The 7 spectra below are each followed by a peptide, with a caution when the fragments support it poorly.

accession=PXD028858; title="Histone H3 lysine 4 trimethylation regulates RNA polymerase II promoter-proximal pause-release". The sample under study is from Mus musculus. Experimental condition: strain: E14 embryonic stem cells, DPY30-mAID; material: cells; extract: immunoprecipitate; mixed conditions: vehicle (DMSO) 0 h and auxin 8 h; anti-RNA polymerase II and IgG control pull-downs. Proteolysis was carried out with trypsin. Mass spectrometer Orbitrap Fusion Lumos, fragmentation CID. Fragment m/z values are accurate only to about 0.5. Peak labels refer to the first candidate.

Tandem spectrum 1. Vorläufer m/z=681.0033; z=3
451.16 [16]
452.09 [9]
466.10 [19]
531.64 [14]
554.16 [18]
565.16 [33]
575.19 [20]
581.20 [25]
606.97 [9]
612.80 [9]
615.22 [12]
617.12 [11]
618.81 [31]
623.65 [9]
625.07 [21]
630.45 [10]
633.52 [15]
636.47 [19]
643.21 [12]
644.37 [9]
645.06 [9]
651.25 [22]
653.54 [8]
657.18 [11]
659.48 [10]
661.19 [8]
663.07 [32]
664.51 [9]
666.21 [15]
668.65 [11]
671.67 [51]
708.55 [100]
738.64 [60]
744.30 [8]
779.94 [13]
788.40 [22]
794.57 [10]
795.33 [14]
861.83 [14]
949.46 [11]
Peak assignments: y4 466.10 | y5 565.16 | b8++ 575.19 | b11++ 738.64 | b12++ 788.40 | b13++ 861.83 | b6 949.46
Proposed peptides:
1) [TMTpro]-LEGTEDLSDVLVM[Oxidation]QGD | weak, 60%

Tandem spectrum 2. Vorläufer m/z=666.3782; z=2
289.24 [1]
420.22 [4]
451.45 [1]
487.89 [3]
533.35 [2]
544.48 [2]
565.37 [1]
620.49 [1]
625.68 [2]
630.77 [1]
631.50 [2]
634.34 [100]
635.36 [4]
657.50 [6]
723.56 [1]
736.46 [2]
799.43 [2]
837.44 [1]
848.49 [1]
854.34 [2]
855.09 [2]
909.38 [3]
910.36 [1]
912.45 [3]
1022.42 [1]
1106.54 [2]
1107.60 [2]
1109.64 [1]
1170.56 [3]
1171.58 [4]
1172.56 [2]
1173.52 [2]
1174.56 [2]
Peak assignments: b1 420.22 | precursor-H2O++ 657.50 | y6 912.45
Proposed peptides:
1) [TMTpro]-DLSGGM[Oxidation]K[TMTpro] | strong, 90%
Intensity explained: 8%
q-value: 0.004
Protein: ATP-binding cassette transporter sub-family A member 14 (Abca14, Q6XBG3)
Taxon: Mus musculus

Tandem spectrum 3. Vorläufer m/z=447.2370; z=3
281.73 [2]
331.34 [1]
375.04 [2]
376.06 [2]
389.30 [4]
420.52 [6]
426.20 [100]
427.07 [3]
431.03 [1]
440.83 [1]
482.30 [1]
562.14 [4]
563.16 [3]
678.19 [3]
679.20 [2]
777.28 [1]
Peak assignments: no assignments
Proposed peptides:
1) [+304.2071]-SIGTDNVC[+71.0371]R | strong, 90%
Protein: Importin-11 (Ipo11, Q8K2V6)
Taxon: Mus musculus

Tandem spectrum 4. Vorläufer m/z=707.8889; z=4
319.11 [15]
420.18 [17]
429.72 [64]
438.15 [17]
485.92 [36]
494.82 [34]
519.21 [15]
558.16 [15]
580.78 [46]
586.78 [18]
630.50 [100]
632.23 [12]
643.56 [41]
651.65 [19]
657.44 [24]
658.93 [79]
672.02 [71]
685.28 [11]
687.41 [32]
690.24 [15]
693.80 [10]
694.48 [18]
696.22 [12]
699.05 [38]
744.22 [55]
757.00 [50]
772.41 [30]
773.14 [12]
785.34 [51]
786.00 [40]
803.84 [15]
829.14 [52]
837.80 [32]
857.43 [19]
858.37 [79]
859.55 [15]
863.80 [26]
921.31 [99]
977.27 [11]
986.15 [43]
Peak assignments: y3 319.11 | y4 420.18 | y5 519.21 | y12++ 586.78 | y6 632.23 | y13++ 643.56 | y14++ 672.02 | y16++ 757.00 | b13++ 772.41 | y17++ 785.34 | b14++ 829.14 | b15++ or b5-H2O 857.43 | y8 858.37 | y8 iso1 859.55 | y19++ 863.80 | y20++ 921.31 | b18-H2O++ or y21++ 977.27 | b18++ 986.15
Proposed peptides:
1) [TMTpro]-EIINTIDGVGGLGIGEGAPEIVTGSR | very strong, 99%
Intensity explained: 48%
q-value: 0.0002

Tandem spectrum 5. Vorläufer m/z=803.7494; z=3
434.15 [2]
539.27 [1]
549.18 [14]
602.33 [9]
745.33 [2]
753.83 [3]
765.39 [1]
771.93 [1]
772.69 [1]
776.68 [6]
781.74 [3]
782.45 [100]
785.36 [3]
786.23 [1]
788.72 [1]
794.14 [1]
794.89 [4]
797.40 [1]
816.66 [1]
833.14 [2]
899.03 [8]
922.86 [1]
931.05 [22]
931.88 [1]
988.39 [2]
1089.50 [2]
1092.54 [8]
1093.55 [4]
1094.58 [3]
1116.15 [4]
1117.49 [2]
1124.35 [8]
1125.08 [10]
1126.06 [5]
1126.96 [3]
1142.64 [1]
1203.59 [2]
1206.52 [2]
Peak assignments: b1 434.15 | b2 549.18 | y8++ 602.33 | b4 745.33 | y14++ 931.05 | y15++ 988.39 | y7-NH3 1089.50 | y8 1203.59 | b8 1206.52
Proposed peptides:
1) [TMTpro]-EDPVANM[Oxidation]EPAQGENK[TMTpro]R | strong, 90%
Intensity explained: 23%
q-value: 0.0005

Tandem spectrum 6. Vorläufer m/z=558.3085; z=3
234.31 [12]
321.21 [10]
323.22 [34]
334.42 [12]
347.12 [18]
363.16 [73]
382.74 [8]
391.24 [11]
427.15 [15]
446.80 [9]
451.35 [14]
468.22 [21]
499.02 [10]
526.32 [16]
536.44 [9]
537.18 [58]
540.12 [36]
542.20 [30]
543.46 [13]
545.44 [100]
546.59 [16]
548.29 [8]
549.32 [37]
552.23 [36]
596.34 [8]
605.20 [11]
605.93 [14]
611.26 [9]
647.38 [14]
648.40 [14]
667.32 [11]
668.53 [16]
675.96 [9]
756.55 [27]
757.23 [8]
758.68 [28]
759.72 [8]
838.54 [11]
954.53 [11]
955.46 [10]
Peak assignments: y7++ 391.24 | y5 611.26 | y6 668.53 | y8 838.54
Proposed peptides:
1) [TMTpro]-QIM[Oxidation]AAGLGDHLAR | strong, 90%
Intensity explained: 6%
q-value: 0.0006
Protein: DEAH (Asp-Glu-Ala-His) box polypeptide 37 (Dhx37, Q6NZL1)
Taxon: Mus musculus

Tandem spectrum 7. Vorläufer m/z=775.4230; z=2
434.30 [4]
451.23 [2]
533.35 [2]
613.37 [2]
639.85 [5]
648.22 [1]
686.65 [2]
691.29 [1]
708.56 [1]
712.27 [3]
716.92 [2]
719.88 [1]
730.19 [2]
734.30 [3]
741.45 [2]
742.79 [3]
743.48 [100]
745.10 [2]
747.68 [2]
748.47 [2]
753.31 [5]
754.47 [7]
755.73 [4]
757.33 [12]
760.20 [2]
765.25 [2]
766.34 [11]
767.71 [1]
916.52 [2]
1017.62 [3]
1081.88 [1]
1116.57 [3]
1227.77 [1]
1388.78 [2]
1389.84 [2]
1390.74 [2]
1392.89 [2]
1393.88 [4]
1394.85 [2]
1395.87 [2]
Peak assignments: b2 533.35 | precursor-H2O++ 766.34 | y6 916.52 | y7 1017.62 | y8 1116.57
Proposed peptides:
1) [TMTpro]-EVTGM[Oxidation]SSSK[TMTpro] | strong, 90%
Intensity explained: 10%
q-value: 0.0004
Protein: Translation initiation factor eIF2B subunit delta (Eif2b4, Q61749)
Taxon: Mus musculus